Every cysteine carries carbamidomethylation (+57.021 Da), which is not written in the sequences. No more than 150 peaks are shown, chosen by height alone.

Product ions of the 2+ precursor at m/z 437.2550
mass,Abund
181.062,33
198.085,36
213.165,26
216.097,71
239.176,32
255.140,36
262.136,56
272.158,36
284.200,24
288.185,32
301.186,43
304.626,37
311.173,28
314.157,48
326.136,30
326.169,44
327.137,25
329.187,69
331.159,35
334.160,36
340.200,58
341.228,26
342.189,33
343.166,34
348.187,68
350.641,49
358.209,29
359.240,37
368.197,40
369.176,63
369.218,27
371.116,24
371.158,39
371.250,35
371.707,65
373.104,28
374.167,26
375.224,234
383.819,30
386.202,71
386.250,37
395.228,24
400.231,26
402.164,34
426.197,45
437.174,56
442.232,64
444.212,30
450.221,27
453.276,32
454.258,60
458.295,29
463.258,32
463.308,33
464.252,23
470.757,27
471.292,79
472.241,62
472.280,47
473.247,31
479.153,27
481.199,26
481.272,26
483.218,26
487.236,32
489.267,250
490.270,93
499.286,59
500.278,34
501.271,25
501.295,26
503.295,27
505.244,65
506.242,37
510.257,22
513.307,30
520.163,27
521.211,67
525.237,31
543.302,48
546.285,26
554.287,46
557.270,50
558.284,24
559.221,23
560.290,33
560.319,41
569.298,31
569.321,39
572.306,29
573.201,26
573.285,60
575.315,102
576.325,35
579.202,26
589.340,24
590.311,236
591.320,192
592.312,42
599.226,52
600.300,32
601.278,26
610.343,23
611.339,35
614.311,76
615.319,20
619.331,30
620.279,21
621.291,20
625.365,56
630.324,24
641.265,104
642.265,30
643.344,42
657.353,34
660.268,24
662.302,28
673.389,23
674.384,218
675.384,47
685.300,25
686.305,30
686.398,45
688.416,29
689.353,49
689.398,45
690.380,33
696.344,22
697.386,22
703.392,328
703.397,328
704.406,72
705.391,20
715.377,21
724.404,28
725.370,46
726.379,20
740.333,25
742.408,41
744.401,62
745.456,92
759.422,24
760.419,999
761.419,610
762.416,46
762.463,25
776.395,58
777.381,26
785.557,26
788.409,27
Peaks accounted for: 262.136 -> y2 +DK; 375.224 -> y3 +L; 489.267 -> y4 +N; 590.311 -> y5 +T; 703.397 -> y6 +L; 760.419 -> y7 +G; 284.200 -> b3 +IGL; 499.286 -> b5 +TN; 472.241 -> y4-NH3; 572.306 -> y5-H2O; 573.285 -> y5-NH3; 742.408 -> y7-H2O; 371.707 -> y7-H2O++; 481.272 -> b5-H2O; 471.292 -> a5; 272.158 -> int GLT; 386.202 -> int GLTN; 473.247 -> y4-NH3 M+1; 490.270 -> y4 M+1; 704.406 -> y6 M+1; 761.419 -> y7 M+1; 762.416 -> y7 M+2
Suggested sequence: IGLTNLDK
Conf.: very high
Calculated mass: 872.4967 Da

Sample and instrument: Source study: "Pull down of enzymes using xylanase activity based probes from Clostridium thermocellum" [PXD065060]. The sample comes from Acetivibrio thermocellus DSM 2360. Recorded for this sample: strain: DSM 2360; material: secretome; medium: MTC medium with cellobiose. The protein sample was treated with trypsin for digestion. Mass spectrometer used: timsTOF HT.